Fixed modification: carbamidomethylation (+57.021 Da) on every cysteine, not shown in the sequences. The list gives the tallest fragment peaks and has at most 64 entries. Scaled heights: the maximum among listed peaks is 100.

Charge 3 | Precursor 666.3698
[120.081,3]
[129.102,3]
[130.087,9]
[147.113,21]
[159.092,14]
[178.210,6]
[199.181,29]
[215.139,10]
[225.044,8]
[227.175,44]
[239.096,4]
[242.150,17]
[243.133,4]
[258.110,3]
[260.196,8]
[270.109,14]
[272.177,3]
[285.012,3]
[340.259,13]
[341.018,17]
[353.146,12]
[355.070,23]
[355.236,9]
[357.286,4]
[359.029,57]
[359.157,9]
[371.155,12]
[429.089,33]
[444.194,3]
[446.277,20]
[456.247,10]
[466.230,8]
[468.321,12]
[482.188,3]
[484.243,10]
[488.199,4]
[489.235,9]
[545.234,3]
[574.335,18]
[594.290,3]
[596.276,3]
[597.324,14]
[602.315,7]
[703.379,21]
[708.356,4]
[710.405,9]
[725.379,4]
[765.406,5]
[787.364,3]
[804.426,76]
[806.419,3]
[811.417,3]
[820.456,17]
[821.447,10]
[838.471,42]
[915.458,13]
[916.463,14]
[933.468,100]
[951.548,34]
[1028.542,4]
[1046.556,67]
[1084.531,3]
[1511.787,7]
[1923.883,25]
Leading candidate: LLLQPGDTLLETEQWIK
Confidence: firm
Theoretical neutral mass: 1996.0881 Da | Bonds covered: 12 of 16 | Precursor neutral mass: 1996.088 Da | Residues whose order the peaks leave open: P5-T8
Fragment assignments:
* 129.102 = y1-18
* 130.087 = y1-17
* 147.113 = y1
* 159.092 = immonium W
* 199.181 = a2
* 215.139 = internal TL
* 227.175 = b2
* 242.150 = internal LQ
* 243.133 = internal LE
* 258.110 = internal EQ
* 260.196 = y2
* 270.109 = internal PGD
* 340.259 = b3
* 355.236 = internal LLQ
* 359.157 = internal TEQ
* 371.155 = internal PGDT
* 446.277 = y3
* 468.321 = b4
* 484.243 = internal PGDTL
* 488.199 = internal ETEQ
* 545.234 = internal TEQW
* 574.335 = y4
* 597.324 = internal PGDTLL
* 703.379 = y5
* 708.356 = y12-17(2+)
* 765.406 = y13(2+)
* 804.426 = y6
* 820.456 = b8-18
* 821.447 = b8-17
* 838.471 = b8
* 915.458 = y7-18
* 916.463 = y7-18 iso1
* 933.468 = y7
* 951.548 = b9
* 1028.542 = y8-18
* 1046.556 = y8
* 1511.787 = y13-18

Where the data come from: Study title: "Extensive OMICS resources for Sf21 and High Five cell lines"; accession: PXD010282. The study's record names Spodoptera frugiperda and Trichoplusia ni. Sample details: strain: High Five; material: cells; extract: tryptic peptides, high pH reversed-phase prefractionated; method: MaxQuant Andromeda peak list, HCD FTMS. Protein cleavage by trypsin. Where isotope peaks gave a fragment's charge, it was converted to its singly charged m/z.